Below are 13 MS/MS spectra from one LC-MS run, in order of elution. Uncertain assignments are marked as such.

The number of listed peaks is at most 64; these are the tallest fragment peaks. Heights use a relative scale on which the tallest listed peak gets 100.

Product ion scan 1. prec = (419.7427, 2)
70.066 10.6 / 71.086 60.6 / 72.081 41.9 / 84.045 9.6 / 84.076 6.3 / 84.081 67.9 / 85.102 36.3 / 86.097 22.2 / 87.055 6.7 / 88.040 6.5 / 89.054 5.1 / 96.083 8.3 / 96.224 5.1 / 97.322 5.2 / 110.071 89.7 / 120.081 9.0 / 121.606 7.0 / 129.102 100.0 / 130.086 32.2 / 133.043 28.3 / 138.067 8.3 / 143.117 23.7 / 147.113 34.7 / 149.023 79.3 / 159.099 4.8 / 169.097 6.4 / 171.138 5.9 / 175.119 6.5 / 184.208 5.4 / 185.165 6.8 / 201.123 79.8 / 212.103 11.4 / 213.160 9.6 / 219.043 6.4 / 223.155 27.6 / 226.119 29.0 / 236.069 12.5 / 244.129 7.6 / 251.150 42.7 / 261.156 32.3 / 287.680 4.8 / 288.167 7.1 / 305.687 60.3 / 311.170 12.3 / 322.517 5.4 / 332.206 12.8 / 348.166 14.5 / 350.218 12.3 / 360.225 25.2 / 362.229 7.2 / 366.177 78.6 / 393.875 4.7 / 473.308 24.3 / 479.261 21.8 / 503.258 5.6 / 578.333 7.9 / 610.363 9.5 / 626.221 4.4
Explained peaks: y1 +K 147.113 | y2 +N 261.156 | y3 +V 360.225 | y4 +I 473.308 | y5 +H 610.363 | y5++ 305.687 | y6++ +L 362.229 | b3 +DLH 366.177 | b4 +I 479.261 | b5 +V 578.333 | y1-H2O 129.102 | y1-NH3 130.086 | y2-NH3 244.129 | b3-H2O 348.166 | a1 88.040 | a2 201.123 | internal-IV-CO 185.165 | internal-IV 213.160 | internal-LH-CO 223.155 | internal-LH 251.150 | internal-HIV 350.218 | V immonium 72.081 | K-NH3 immonium 84.081 | L/I immonium 86.097 | N immonium 87.055 | H immonium 110.071
Peptide: DLHIVNK
Estimated confidence: confident, 99%
PTMs: none
Matched intensity: 66%
Backbone bonds with an ion: 6 of 6

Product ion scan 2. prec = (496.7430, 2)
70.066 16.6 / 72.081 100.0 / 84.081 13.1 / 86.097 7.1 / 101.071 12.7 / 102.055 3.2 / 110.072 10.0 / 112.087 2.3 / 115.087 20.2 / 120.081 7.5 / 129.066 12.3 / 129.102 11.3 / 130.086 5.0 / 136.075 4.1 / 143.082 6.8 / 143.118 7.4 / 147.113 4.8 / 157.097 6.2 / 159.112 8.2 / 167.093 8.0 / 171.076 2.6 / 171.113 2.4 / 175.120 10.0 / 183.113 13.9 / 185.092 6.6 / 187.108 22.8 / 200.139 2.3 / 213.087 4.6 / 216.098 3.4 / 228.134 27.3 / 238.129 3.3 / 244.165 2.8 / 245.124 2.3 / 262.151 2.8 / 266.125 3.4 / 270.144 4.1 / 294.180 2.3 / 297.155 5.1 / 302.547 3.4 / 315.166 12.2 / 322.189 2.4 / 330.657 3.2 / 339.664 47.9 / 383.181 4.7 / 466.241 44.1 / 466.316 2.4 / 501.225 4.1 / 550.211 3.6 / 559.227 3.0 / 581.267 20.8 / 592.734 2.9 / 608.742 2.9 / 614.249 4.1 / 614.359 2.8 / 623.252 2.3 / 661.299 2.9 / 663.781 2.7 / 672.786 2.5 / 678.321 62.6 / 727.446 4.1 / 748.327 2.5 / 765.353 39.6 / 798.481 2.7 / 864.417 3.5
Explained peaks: y1 +R 175.120 | y2 +S 262.151 | y4 +GF 466.241 | y5 +D 581.267 | y6 +P 678.321 | y6++ 339.664 | y7 +S 765.353 | y7++ 383.181 | y8 +V 864.417 | b2 +GA 129.066 | b3 +V 228.134 | b4 +S 315.166 | y2-NH3 245.124 | y6-NH3 661.299 | y6-H2O++ 330.657 | y7-NH3 748.327 | b4-H2O 297.155 | a2 101.071 | a3 200.139 | internal-AV-CO 143.118 | internal-SP-CO 157.097 | internal-VS-CO 159.112 | internal-AV 171.113 | internal-SP 185.092 | internal-VS 187.108 | internal-PD 213.087 | P immonium 70.066 | V immonium 72.081 | R-NH3 immonium 112.087 | F immonium 120.081
Peptide: GAVSPDGFSR
Estimated confidence: confident, 99%
PTMs: none
Matched intensity: 74%
Backbone bonds with an ion: 7 of 9

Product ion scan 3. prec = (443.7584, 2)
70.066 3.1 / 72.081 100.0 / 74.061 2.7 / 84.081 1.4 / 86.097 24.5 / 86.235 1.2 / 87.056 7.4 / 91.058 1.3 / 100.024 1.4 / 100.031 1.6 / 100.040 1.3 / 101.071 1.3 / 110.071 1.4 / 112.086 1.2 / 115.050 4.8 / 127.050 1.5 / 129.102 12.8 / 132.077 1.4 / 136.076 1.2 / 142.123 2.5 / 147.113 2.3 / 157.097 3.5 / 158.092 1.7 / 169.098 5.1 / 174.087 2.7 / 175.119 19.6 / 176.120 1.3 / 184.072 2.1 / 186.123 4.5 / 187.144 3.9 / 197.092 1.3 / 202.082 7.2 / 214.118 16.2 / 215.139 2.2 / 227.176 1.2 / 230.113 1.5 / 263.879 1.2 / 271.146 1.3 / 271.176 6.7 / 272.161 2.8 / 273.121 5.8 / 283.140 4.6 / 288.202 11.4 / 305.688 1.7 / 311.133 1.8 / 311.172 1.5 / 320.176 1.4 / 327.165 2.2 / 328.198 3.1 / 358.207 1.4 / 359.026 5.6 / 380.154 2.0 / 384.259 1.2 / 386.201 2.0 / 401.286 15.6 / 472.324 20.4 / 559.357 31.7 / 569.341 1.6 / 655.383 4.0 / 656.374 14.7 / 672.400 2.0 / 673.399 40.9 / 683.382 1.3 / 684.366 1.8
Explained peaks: y1 +R 175.119 | y2 +L 288.202 | y3 +I 401.286 | y4 +A 472.324 | y5 +S 559.357 | y6 +N 673.399 | b2 +GG 115.050 | b3 +V 214.118 | y1-NH3 158.092 | y2-NH3 271.176 | y3-NH3 384.259 | y6-H2O 655.383 | y6-NH3 656.374 | y6-H2O++ 328.198 | b4-NH3 311.133 | a2 87.056 | a3 186.123 | internal-GV-CO 129.102 | internal-GV 157.097 | internal-NS-CO 174.087 | internal-NS-H2O 184.072 | internal-NS 202.082 | internal-IL 227.176 | internal-SAI 272.161 | internal-NSA 273.121 | internal-NSAI 386.201 | V immonium 72.081 | L/I immonium 86.097 | R-NH3 immonium 112.086 | y1 M+1 176.120
Peptide: GGVNSAILR
Estimated confidence: confident, 99%
PTMs: none
Matched intensity: 84%
Backbone bonds with an ion: 7 of 8

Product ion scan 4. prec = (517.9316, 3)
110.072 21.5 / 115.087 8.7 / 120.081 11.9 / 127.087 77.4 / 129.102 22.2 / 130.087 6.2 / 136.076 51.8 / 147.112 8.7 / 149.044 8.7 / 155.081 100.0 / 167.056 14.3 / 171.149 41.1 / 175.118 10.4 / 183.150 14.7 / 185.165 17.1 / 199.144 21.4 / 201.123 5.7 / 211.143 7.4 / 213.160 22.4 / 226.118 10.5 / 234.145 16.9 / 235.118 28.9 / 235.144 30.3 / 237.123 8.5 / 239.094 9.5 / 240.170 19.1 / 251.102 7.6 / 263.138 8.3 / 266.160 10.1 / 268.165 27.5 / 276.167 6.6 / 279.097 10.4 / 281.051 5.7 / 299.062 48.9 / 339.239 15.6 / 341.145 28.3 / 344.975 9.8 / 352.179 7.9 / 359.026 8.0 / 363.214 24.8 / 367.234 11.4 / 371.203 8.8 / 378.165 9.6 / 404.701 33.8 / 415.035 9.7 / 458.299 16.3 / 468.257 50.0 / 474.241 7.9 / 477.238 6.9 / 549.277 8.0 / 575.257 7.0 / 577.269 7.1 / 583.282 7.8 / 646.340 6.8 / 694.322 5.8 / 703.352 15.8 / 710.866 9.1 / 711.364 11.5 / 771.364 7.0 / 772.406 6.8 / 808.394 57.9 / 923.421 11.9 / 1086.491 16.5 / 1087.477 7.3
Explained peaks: y2 +KS 234.145 | y3 +H 371.203 | y4 +P 468.257 | y5 +D 583.282 | y7 +PQ 808.394 | y7++ 404.701 | y8 +D 923.421 | y9 +Y 1086.491 | b2 +GP 155.081 | b3 +I 268.165 | b4 +V 367.234 | y4-NH3++ 226.118 | y6-NH3 694.322 | a2 127.087 | a3 240.170 | a4 339.239 | internal-VV-CO 171.149 | internal-PI-CO 183.150 | internal-IV-CO 185.165 | internal-VV 199.144 | internal-PI 211.143 | internal-IV 213.160 | internal-PH 235.118 | internal-VY-CO 235.144 | internal-YD-CO 251.102 | internal-VY 263.138 | internal-HK 266.160 | internal-YD 279.097 | internal-DPQ 341.145 | internal-PHK 363.214 | internal-VYD 378.165 | internal-VVYD 477.238 | internal-PQDPH 575.257 | internal-PQDPHK 703.352 | H immonium 110.072 | Y immonium 136.076 | y9 M+1 1087.477
Peptide: GPIVVYDPQDPHKS
Estimated confidence: confident, 99%
PTMs: none
Matched intensity: 75%
Backbone bonds with an ion: 10 of 13

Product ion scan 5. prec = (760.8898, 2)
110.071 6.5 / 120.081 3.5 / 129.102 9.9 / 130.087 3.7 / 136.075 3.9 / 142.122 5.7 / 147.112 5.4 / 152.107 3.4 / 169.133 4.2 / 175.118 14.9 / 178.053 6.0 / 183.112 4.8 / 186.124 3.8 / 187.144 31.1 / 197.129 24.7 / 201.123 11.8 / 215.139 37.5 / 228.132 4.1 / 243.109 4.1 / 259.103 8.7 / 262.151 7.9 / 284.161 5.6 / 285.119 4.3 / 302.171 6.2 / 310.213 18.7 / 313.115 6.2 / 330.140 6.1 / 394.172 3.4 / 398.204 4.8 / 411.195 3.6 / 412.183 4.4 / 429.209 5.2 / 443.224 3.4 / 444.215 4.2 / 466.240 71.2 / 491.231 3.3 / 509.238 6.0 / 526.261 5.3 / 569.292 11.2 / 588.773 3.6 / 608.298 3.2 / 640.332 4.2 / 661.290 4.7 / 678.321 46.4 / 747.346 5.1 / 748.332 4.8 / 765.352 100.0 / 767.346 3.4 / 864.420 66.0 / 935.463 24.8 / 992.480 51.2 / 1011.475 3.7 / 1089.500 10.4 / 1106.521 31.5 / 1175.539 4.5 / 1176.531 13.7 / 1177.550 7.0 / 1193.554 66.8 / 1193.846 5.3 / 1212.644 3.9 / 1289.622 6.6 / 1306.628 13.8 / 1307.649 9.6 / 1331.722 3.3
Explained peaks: y1 +R 175.118 | y2 +S 262.151 | y4 +GF 466.240 | y6 +PD 678.321 | y7 +S 765.352 | y8 +V 864.420 | y9 +A 935.463 | y10 +G 992.480 | y11 +N 1106.521 | y12 +S 1193.554 | y13 +I 1306.628 | b2 +LT 215.139 | y6-NH3 661.290 | y7-H2O 747.346 | y7-NH3 748.332 | y11-NH3 1089.500 | y12-H2O 1175.539 | y12-NH3 1176.531 | y12-NH3++ 588.773 | y13-NH3 1289.622 | b2-H2O 197.129 | b3-H2O 310.213 | b6-NH3 569.292 | b7-NH3 640.332 | a2 187.144 | internal-IS-H2O 183.112 | internal-IS 201.123 | internal-GAV 228.132 | internal-NGA 243.109 | internal-SNG 259.103 | internal-VSP 284.161 | internal-TIS 302.171 | internal-SNGA 330.140 | F immonium 120.081 | y12-NH3 M+1 1177.550 | y13 M+1 1307.649
Peptide: LTISNGAVSPDGFSR
Estimated confidence: confident, 99%
PTMs: none
Matched intensity: 85%
Backbone bonds with an ion: 11 of 14

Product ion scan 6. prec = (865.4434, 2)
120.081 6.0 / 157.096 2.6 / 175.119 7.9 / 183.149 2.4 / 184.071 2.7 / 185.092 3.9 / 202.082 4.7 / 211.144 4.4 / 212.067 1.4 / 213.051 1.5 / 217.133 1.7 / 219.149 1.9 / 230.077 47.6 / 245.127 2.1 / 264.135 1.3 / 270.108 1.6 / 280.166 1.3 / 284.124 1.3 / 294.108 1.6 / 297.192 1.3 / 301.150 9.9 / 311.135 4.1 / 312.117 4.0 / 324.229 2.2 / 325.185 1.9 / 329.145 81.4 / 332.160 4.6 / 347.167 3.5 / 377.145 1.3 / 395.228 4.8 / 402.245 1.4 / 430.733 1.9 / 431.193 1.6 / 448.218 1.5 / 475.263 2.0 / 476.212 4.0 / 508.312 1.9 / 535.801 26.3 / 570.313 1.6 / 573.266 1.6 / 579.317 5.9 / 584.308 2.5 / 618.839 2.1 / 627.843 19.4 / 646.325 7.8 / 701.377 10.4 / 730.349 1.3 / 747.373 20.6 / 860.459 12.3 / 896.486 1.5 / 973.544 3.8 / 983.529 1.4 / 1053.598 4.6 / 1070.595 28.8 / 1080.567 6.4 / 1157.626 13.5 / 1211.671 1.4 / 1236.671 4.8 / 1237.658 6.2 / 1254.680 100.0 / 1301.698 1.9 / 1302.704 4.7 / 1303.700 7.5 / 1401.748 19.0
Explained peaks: y1 +R 175.119 | y3 +GD 347.167 | y4 +K 475.263 | y6 +GN 646.325 | y7 +T 747.373 | y8 +I 860.459 | y8++ 430.733 | y9 +L 973.544 | y10 +P 1070.595 | y10++ 535.801 | y11 +S 1157.626 | y11++ 579.317 | y12 +P 1254.680 | y12++ 627.843 | y13 +F 1401.748 | y13++ 701.377 | b2 +ND 230.077 | b3 +V 329.145 | b4 +F 476.212 | b5 +P 573.266 | y7-NH3 730.349 | y11-H2O++ 570.313 | y12-H2O 1236.671 | y12-H2O++ 618.839 | b2-H2O 212.067 | b2-NH3 213.051 | b3-H2O 311.135 | b3-NH3 312.117 | a2 202.082 | a3 301.150 | a4 448.218 | internal-PS-CO 157.096 | internal-PL-CO 183.149 | internal-PS 185.092 | internal-PL 211.144 | internal-FP-CO 217.133 | internal-FP 245.127 | internal-PLI 324.229 | internal-FPS 332.160 | internal-PSPL 395.228 | internal-PSPLI 508.312 | F immonium 120.081 | y12-H2O M+1 1237.658
Peptide: NDVFPSPLITGNKGDR
Estimated confidence: confident, 99%
PTMs: none
Matched intensity: 91%
Backbone bonds with an ion: 12 of 15

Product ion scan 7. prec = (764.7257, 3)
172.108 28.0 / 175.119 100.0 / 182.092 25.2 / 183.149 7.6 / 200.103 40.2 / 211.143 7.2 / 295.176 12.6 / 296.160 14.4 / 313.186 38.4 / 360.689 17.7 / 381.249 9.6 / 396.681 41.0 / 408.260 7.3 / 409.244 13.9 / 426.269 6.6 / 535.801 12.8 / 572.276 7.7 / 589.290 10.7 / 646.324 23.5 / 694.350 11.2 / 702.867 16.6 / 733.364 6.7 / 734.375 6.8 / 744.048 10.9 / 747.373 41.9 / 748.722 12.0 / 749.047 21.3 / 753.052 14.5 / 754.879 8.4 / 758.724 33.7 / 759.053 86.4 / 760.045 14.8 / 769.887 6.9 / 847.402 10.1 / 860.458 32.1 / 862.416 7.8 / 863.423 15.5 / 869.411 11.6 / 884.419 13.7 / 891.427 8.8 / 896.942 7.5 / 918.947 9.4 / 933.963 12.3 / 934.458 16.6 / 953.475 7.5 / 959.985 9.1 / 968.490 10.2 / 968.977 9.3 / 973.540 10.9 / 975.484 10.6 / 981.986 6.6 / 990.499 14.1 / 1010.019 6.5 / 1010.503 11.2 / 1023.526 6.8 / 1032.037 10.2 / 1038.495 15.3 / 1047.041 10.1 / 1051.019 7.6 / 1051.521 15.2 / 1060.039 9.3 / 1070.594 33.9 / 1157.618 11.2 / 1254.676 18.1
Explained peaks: y1 +R 175.119 | y6 646.324 | y7 +T 747.373 | y8 +I 860.458 | y9 +L 973.540 | y10 +P 1070.594 | y10++ 535.801 | y11 +S 1157.618 | y12 +P 1254.676 | y16++ 884.419 | y17++ +V 933.963 | y18++ +L 990.499 | y19++ +I 1047.041 | b2 +QA 200.103 | b3 +I 313.186 | b4 +L 426.269 | b8 891.427 | b9 +F 1038.495 | y5-NH3 572.276 | y18-NH3++ 981.986 | b2-H2O 182.092 | b3-H2O 295.176 | b3-NH3 296.160 | b4-H2O 408.260 | b4-NH3 409.244 | b20-NH3++ 1051.019 | a2 172.108 | a8 863.423 | a9 1010.503 | parent-H2O+++ 758.724 | parent-NH3+++ 759.053 | internal-PL-CO 183.149 | internal-PL 211.143 | y17++ M+1 934.458 | b20-NH3++ M+1 1051.521
Peptide: QAILVNDVFPSPLITGNKGDR with a calcium ion in place of two protons (+37.947 Da); the site is not settled
Estimated confidence: probable, 90%

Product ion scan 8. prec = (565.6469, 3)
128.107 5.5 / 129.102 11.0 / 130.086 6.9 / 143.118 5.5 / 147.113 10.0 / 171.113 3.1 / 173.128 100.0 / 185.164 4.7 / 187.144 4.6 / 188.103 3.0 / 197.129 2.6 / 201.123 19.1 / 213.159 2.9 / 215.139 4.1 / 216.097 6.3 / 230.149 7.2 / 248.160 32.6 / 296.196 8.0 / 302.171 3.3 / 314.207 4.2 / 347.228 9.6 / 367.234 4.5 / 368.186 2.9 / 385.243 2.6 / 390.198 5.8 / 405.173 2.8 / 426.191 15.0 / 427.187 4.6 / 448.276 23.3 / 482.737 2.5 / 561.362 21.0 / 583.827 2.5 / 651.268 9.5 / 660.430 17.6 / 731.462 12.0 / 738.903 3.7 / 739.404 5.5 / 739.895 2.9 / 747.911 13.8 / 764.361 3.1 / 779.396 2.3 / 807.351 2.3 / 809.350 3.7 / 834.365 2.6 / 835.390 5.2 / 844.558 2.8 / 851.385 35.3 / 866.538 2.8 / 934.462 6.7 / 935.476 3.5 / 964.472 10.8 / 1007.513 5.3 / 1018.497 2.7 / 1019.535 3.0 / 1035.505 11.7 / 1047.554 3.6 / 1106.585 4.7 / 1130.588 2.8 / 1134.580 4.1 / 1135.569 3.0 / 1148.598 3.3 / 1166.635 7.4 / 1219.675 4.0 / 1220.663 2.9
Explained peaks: y1 +K 147.113 | y2 +T 248.160 | y3 +V 347.228 | y4 +T 448.276 | y5 +I 561.362 | y6 +V 660.430 | y7 +A 731.462 | y8 +L 844.558 | y11 +NAD(na) 1166.635 | y11++ 583.827 | y14++ +NTL 747.911 | b2 +SI 201.123 | b8 851.385 | b9 +L 964.472 | b10 +A 1035.505 | b11 +V 1134.580 | y1-H2O 129.102 | y1-NH3 130.086 | y2-H2O 230.149 | y14-H2O++ 738.903 | y14-NH3++ 739.404 | b8-NH3 834.365 | a2 173.128 | a10 1007.513 | a11 1106.585 | internal-AV-CO 143.118 | internal-AV 171.113 | internal-VI-CO 185.164 | internal-TL-CO 187.144 | internal-NT-CO 188.103 | internal-TL-H2O 197.129 | internal-VI 213.159 | internal-TL 215.139 | internal-NT 216.097 | internal-VIT-H2O 296.196 | internal-TVT 302.171 | internal-VIT 314.207 | internal-AVIT 385.243 | y14-NH3++ M+1 739.895 | b11 M+1 1135.569
Peptide: SINTLNADLAVITVTK with a sodium ion in place of a proton (+21.982 Da); the site is not settled
Estimated confidence: probable, 90%

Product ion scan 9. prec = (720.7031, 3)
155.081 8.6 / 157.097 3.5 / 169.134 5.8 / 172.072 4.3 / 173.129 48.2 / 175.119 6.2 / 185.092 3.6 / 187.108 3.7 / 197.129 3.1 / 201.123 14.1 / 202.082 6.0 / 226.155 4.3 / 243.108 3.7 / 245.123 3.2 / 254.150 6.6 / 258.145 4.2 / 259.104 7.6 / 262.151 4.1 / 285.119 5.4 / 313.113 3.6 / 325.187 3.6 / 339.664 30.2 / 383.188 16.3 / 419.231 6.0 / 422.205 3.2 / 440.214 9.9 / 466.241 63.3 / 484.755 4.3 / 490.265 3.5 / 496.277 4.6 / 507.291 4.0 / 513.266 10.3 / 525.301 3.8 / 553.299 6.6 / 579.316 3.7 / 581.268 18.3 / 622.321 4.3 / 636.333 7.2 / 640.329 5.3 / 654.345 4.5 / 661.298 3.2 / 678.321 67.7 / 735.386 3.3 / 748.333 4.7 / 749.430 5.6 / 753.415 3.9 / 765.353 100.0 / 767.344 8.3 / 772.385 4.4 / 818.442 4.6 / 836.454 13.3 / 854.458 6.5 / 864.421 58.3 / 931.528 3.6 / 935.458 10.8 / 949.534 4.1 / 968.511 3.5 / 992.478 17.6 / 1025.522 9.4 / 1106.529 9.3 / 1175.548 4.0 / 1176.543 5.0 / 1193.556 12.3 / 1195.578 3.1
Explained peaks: no ion series assigned
Peptide: no peptide assigned

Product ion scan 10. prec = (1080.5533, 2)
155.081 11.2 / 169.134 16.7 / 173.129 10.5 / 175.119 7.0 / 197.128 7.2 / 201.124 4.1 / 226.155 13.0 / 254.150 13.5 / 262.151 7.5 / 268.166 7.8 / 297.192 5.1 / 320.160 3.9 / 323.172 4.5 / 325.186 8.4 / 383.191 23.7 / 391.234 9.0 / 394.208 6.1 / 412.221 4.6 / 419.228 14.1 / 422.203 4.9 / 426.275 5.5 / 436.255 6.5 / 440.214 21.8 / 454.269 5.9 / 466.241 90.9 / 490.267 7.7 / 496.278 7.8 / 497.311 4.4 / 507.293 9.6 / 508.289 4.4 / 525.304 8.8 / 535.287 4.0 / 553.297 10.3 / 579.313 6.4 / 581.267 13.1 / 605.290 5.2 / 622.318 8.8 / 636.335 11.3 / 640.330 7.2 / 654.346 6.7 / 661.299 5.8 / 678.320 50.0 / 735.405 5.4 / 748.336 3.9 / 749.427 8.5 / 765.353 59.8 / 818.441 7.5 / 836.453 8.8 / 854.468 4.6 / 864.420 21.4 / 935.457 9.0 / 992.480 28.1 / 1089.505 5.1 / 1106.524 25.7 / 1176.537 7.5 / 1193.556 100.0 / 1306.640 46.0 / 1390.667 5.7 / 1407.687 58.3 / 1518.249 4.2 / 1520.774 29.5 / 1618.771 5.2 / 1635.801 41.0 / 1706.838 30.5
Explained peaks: y1 +R 175.119 | y2 +S 262.151 | y4 +GF 466.241 | y5 +D 581.267 | y6 +P 678.320 | y7 +S 765.353 | y8 +V 864.420 | y9 +A 935.457 | y10 +G 992.480 | y11 +N 1106.524 | y12 +S 1193.556 | y13 +I 1306.640 | y14 +T 1407.687 | y15 +L 1520.774 | y16 +D 1635.801 | y17 +A 1706.838 | b5 454.269 | b6 +A 525.304 | b7 +D 640.330 | b9 +LT 854.468 | y6-NH3 661.299 | y11-NH3 1089.505 | y12-NH3 1176.537 | y14-NH3 1390.667 | y16-NH3 1618.771 | b5-H2O 436.255 | b6-H2O 507.293 | b7-H2O 622.318 | b8-H2O 735.405 | b9-H2O 836.453 | a5 426.275 | a6 497.311 | internal-IS-CO 173.129 | internal-IS 201.124 | b6-H2O M+1 508.289
Peptide: AIGP(ox)VADLTISNGAVSPDGFSR
Estimated confidence: possible, 60%

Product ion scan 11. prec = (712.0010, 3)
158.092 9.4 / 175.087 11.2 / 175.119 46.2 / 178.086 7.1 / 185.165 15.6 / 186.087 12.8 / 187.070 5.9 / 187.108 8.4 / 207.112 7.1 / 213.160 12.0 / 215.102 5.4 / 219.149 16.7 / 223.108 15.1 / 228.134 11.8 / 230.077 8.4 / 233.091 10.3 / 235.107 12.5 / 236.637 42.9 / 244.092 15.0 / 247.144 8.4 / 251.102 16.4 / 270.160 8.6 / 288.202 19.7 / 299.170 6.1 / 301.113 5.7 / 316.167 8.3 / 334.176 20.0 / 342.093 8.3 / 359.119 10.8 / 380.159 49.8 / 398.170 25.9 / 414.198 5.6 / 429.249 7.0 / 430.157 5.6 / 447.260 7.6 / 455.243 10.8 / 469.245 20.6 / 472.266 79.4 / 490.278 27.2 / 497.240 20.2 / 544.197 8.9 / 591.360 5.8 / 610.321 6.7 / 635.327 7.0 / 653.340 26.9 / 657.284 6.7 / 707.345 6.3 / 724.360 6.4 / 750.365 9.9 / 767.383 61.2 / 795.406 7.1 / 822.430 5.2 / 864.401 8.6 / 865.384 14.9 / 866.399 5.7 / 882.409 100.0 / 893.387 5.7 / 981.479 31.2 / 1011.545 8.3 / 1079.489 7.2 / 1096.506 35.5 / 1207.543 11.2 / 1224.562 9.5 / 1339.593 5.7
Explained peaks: y1 +R 175.119 | y2 +I 288.202 | y3 +W(ox) 490.278 | y4 +Y 653.340 | y5 +N 767.383 | y6 +D 882.409 | y7 +V 981.479 | y8 +D 1096.506 | y9 +Q 1224.562 | y10 +D 1339.593 | b2 +YS 251.102 | b3 +F 398.170 | b4 +V 497.240 | b5 +L 610.321 | b6 +N 724.360 | b7 +A 795.406 | y1-NH3 158.092 | y3-H2O 472.266 | y4-H2O 635.327 | y6-H2O 864.401 | y6-NH3 865.384 | y9-NH3 1207.543 | b2-H2O 233.091 | b3-H2O 380.159 | b6-NH3 707.345 | a2 223.108 | a4 469.245 | internal-VL-CO 185.165 | internal-NA 186.087 | internal-AD 187.070 | internal-DV-CO 187.108 | internal-SF-CO 207.112 | internal-VL 213.160 | internal-DV 215.102 | internal-FV-CO 219.149 | internal-LN 228.134 | internal-DN 230.077 | internal-SF 235.107 | internal-DQ 244.092 | internal-FV 247.144 | internal-LNA 299.170 | internal-NAD 301.113 | internal-W(ox)I 316.167 | internal-SFV 334.176 | internal-DQD 359.119 | internal-LNAD 414.198 | internal-ADQD 430.157 | internal-SFVL 447.260 | y6-NH3 M+1 866.399
Peptide: YSFVLNADQDVDNYW(ox)IR
Estimated confidence: probable, 90%
PTMs: oxidation on W15
Matched intensity: 85%
Backbone bonds with an ion: 15 of 16

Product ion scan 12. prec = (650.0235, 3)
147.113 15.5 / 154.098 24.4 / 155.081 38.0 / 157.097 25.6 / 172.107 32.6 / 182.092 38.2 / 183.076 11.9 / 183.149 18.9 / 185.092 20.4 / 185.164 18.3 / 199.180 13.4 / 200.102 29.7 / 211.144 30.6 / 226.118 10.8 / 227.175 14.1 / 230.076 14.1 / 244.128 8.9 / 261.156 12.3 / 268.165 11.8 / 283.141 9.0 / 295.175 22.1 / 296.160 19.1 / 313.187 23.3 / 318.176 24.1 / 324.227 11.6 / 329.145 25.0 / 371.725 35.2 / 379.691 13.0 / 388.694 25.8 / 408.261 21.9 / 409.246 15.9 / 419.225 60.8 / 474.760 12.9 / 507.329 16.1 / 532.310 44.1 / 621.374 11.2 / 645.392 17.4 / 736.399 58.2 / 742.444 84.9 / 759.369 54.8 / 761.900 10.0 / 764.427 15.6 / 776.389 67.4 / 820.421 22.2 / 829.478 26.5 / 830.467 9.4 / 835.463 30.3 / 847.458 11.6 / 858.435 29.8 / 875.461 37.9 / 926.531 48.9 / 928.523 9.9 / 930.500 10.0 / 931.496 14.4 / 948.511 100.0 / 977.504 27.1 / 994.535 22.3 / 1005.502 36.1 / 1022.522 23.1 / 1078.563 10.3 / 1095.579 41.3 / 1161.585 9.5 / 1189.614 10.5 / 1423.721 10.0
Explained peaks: y1 +K 147.113 | y2 +N 261.156 | y3 +G 318.176 | y4 +T 419.225 | y5 +I 532.310 | y6 +L 645.392 | y7 +P 742.444 | y7++ 371.725 | y8 +S 829.478 | y9 +P 926.531 | y13 1423.721 | y14++ +V 761.900 | b2 +QA 200.102 | b3 +I 313.187 | b7 776.389 | b8 +V 875.461 | b9 +F 1022.522 | y2-NH3 244.128 | b2-H2O 182.092 | b2-NH3 183.076 | b3-H2O 295.175 | b3-NH3 296.160 | b4-H2O 408.261 | b4-NH3 409.246 | b5-H2O 507.329 | b6-H2O 621.374 | b7-NH3 759.369 | b8-NH3 858.435 | b9-NH3 1005.502 | a2 172.107 | a8 847.458 | a9 994.535 | internal-PS-CO 157.097 | internal-PL-CO 183.149 | internal-PS 185.092 | internal-IL-CO 199.180 | internal-PL 211.144 | internal-IL 227.175 | internal-PLI 324.227 | y8 M+1 830.467
Peptide: QAILVNDVFPSPLITGNK, carrying a sodium ion in place of a proton (+21.982 Da) at an undetermined site
Estimated confidence: probable, 90%

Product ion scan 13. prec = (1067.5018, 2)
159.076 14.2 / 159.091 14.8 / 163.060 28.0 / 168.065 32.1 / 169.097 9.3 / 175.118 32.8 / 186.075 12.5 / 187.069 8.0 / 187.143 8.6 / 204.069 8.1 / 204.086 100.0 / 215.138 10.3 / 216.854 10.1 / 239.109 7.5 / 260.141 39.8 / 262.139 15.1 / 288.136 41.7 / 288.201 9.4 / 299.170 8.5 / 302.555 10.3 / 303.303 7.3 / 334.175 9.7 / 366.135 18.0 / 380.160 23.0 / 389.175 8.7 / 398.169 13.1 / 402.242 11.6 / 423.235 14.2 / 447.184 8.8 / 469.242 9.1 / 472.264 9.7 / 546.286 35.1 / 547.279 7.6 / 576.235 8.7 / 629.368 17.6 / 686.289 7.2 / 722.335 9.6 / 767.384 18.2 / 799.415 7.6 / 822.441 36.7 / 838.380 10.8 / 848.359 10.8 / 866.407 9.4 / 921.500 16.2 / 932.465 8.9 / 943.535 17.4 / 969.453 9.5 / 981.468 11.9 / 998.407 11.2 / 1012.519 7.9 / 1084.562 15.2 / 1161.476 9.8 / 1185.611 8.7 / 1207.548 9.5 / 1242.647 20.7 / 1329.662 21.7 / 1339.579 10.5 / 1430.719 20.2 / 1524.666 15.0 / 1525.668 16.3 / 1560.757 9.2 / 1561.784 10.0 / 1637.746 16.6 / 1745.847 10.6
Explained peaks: y1 +R 175.118 | y2 +I 288.201 | y5 +NYW(ox) 767.384 | y7 +VD 981.468 | y10 +DQD 1339.579 | y12 +NA 1524.666 | y13 +L 1637.746 | b3 +YSF 398.169 | y3-H2O 472.264 | b3-H2O 380.160 | W immonium 159.091 | y12 M+1 1525.668
Peptide: YSFVLNADQDVDNYW(ox)IR
Estimated confidence: likely, 70%

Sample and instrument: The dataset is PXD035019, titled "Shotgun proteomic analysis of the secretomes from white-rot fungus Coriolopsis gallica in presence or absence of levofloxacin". Derived from Coriolopsis gallica. The study tests whether the white-rot fungus Coriolopsis gallica degrades the fluoroquinolone antibiotic levofloxacin and which secreted enzymes may be involved. Secretomes of liquid cultures grown with or without levofloxacin (biological triplicates) were compared by shotgun proteomics. Culture supernatant proteins run briefly on SDS-PAGE as a single band, in-gel trypsin digestion, nano C18 LC with a 90 min gradient, Q Exactive HF data-dependent HCD MS/MS (top 20). Sample conditions: strain: CLBE55 (BRFM 3473); material: culture supernatant (secretome); medium: M7 medium with 300 µM CuSO4. Protease for the digest: trypsin. Data acquired on Q Exactive HF.